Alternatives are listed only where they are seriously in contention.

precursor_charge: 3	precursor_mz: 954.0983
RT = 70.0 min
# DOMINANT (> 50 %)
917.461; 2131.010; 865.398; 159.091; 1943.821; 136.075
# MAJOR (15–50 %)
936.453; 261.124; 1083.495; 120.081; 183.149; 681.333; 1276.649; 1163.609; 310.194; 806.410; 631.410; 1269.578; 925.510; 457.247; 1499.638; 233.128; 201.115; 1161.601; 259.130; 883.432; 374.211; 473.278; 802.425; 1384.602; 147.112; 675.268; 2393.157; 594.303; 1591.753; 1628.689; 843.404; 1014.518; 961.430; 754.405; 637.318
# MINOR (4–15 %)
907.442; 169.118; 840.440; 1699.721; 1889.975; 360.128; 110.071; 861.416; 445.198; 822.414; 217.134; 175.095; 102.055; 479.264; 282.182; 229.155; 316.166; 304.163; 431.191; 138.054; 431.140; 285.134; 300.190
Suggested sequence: YPIVSIEDPFAEDDWEAW[Oxidation]SHFYK [70%]
Ions assigned: 102.055 [imm(E)], 110.071 [imm(H)], 120.081 [imm(F)], 136.075 [imm(Y)], 147.112 [y1], 159.091 [imm(W)], 233.128 [a2], 261.124 [b2], 285.134 [int(HF)], 316.166 [int(PFA)], 374.211 [b3], 431.140 [int(AEDD)], 431.191 [int(DPFA)], 445.198 [int(SIED)], 457.247 [y3], 473.278 [b4], 594.303 [y4], 675.268 [int(PFAEDD)], 681.333 [y5], 802.425 [b7], 865.398 [y6-H2O], 917.461 [b8], 936.453 [y7-H2O], 1014.518 [b9], 1083.495 [y8], 1161.601 [b10], 1269.578 [y9], 1384.602 [y10], 1499.638 [y11], 1628.689 [y12], 1699.721 [y13], 1943.821 [y15]

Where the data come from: Digested with trypsin.